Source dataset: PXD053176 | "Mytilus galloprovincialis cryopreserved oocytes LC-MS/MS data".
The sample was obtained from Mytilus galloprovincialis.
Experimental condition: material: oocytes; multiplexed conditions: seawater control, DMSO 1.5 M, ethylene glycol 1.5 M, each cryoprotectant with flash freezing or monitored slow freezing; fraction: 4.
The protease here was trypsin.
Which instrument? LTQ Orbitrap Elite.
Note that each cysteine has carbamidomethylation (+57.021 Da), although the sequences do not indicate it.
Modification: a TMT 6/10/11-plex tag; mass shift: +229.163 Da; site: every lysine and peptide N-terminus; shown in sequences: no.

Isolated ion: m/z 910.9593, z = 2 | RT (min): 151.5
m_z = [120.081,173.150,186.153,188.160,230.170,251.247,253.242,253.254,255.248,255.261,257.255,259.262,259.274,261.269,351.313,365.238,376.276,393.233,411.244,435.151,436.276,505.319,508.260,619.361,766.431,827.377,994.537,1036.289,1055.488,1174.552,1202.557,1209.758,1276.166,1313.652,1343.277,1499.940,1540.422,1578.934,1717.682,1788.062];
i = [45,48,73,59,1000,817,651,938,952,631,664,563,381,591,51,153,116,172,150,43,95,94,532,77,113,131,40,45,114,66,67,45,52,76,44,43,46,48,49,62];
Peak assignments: y1 +K (376.276), y2 +E (505.319), y3 +N (619.361), y4 +F (766.431), y6 +LD (994.537), y9 +GFD (1313.652), b1 +Y (393.233), b2 +N[+0.9840] (508.260), b5 +GFD (827.377), b7 +LD (1055.488), b8 +F (1202.557), a1 (365.238), immonium F (120.081), whole tag (230.170)
Sequence: YN[+0.9840]GFDLDFNEK
Estimated confidence: 99%
Modifications: deamidation on N2
Calculated monoisotopic mass: 1819.9034 Da
Precursor error: +0.3 ppm
Bond coverage: 7 of 10
Protein's organism: Mytilus galloprovincialis
Neutral mass: 1819.904 Da
Order not shown by the fragments: G3-D5, L6-D7